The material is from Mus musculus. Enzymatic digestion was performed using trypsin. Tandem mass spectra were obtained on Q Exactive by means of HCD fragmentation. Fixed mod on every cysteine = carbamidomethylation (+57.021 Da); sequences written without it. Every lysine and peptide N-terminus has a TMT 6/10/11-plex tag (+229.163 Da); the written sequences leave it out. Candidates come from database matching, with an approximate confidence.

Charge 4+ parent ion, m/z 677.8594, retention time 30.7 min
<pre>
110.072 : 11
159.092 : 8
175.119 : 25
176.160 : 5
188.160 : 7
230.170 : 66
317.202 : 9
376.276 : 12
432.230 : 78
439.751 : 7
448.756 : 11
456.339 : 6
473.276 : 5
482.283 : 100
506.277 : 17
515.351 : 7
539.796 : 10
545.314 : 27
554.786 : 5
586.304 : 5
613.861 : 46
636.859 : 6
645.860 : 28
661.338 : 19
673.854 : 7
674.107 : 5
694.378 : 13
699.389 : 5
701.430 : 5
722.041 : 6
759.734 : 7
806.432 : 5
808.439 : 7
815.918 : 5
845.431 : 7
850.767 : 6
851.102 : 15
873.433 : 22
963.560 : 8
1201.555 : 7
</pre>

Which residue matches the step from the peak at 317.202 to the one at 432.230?
For a gap of 115.028, the match is aspartate (D), with residue mass 115.027.

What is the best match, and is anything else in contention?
{"SDLPGSEKDNEDGSTWKR": "confident, 99%"}

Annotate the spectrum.
159.092  immonium W
175.119  y1
230.170  whole tag
317.202  b1
432.230  b2
473.276  y6-H2O²⁺
482.283  y6²⁺
515.351  y2-NH3
539.796  y7²⁺
545.314  b3
636.859  b8²⁺
661.338  y9²⁺
694.378  b9²⁺
699.389  b5
701.430  y3-NH3
722.041  y15³⁺
759.734  y16³⁺
815.918  b11²⁺
845.431  b17³⁺
873.433  b12²⁺
963.560  y6

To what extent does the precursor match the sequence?
By calculation the m/z is 677.8578, which means an error of +2.3 ppm.

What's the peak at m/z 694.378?
Identity of m/z 694.378: b9²⁺ - the first 9 residues (SDLPGSEKD), charge 2+.

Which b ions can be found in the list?
b1, b2, b3, b5, b8, b9, b11, b12 and b17.